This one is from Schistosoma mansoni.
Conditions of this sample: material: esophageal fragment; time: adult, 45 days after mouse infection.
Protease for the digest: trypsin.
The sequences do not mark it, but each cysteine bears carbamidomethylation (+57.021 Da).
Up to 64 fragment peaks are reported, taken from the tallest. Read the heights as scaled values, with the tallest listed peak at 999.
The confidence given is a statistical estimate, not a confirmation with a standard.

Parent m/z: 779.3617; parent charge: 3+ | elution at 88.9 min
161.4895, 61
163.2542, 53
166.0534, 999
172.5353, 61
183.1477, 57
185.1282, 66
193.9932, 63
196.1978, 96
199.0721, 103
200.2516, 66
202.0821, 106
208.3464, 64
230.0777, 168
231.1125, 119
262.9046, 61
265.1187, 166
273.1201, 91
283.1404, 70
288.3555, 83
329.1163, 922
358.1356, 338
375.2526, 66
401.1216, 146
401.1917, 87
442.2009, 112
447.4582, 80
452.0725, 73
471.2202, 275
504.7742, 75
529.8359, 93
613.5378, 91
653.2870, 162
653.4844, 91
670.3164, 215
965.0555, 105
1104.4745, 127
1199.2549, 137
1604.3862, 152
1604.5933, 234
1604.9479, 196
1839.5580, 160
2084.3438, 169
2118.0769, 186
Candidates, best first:
1. NDQLQALFTESEFVNSALYM(ox): 90%
Modified residues: oxidation on M20
Molecular formula: C103H154N24O36S
Precursor error: -1.9 ppm
Organism: Schistosoma mansoni
Matched peaks: 166.0534 is y1, 329.1163 is y2, 358.1356 is b3, 471.2202 is b4, 670.3164 is b6, 230.0777 is b2, 265.1187 is y2-CH4SO, 653.2870 is b6-NH3, 442.2009 is y3, 202.0821 is a2, 273.1201 is int. NSA, 185.1282 is int. AL